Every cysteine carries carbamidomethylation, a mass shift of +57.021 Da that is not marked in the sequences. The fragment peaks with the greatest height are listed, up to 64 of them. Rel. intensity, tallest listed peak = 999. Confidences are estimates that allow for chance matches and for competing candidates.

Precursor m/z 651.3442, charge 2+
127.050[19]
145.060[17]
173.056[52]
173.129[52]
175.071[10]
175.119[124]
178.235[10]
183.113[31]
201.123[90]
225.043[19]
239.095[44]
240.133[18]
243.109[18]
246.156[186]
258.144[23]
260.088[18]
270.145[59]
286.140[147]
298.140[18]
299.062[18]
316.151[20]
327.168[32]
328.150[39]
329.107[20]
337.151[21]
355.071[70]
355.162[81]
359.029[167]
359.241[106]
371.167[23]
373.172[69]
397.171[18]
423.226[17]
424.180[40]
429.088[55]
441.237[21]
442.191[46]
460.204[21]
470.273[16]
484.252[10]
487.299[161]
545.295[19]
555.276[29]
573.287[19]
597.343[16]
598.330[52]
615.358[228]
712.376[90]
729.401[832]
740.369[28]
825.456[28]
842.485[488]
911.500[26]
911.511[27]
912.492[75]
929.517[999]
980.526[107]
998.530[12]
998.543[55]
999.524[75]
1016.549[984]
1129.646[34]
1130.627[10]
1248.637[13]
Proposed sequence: GDLSSLNQQIAR (0.99)
Calculated monoisotopic mass: 1300.6735 Da | Share of listed intensity explained: 85% | Bond coverage: 10 of 11
Matched peaks: 145.060 is a2, 173.056 is b2, 173.129 is internal LS-CO, 175.071 is internal SS, 175.119 is y1, 183.113 is internal LS-H2O, 201.123 is internal LS, 243.109 is internal NQ, 246.156 is y2, 258.144 is a3, 286.140 is b3, 298.140 is internal DLS-H2O, 316.151 is internal DLS, 355.162 is b4-H2O, 359.241 is y3, 371.167 is internal NQQ, 373.172 is b4, 442.191 is b5-H2O, 460.204 is b5, 470.273 is y4-NH3, 484.252 is internal LNQQ, 487.299 is y4, 545.295 is a6, 555.276 is b6-H2O, 573.287 is b6, 598.330 is y5-NH3, 615.358 is y5, 712.376 is y6-NH3, 729.401 is y6, 825.456 is y7-NH3, 842.485 is y7, 911.511 is y8-H2O, 912.492 is y8-NH3, 929.517 is y8, 998.543 is y9-H2O, 999.524 is y9-NH3, 1016.549 is y9

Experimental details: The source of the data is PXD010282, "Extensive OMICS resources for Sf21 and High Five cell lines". Species listed for the study: Spodoptera frugiperda and Trichoplusia ni. The sample: strain: High Five; material: cells; extract: tryptic peptides, high pH reversed-phase prefractionated; method: MaxQuant Andromeda peak list, HCD FTMS. Digestion protease: trypsin. Fragment m/z values are singly charged equivalents where a charge could be assigned, and as recorded otherwise.